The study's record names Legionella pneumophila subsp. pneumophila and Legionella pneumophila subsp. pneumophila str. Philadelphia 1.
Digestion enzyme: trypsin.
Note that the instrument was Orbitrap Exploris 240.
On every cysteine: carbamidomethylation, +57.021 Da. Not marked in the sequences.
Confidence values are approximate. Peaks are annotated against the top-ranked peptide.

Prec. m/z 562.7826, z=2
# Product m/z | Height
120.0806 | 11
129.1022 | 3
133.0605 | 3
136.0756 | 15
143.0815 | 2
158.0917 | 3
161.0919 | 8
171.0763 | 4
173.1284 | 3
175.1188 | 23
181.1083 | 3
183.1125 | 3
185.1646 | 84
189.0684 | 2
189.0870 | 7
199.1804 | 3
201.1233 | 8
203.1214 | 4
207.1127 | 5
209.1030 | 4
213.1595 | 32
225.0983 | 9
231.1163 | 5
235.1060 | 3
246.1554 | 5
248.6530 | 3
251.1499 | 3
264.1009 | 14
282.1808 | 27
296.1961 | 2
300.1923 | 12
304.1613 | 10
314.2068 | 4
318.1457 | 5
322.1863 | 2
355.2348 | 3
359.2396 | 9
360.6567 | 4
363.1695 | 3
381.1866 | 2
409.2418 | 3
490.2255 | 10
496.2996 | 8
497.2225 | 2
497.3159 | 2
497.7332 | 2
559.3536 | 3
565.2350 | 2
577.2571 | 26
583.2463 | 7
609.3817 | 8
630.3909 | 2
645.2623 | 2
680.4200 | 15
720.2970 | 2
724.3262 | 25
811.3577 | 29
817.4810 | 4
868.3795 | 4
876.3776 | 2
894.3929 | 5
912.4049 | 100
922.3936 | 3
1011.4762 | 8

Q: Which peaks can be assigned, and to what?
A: 120.0806: imm(F), 158.0917: y(1)-NH3, 161.0919: internal-TS-CO, 171.0763: internal-TS-H2O, 173.1284: internal-VT-CO, 175.1188: y(1), 183.1125: internal-VT-H2O, 185.1646: a(2), 189.0870: internal-TS, 201.1233: internal-VT, 207.1127: internal-SF-CO, 213.1595: b(2), 235.1060: internal-SF, 296.1961: b(3)-H2O, 304.1613: y(2), 314.2068: b(3), 490.2255: y(4), 577.2571: y(5), 724.3262: y(6), 811.3577: y(7), 894.3929: y(8)-H2O, 912.4049: y(8), 1011.4762: y(9)

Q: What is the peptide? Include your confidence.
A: LVTSFSGEER - high

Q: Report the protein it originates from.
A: DotB (dotB, Q5ZS43, Legionella pneumophila), residues 281 to 290.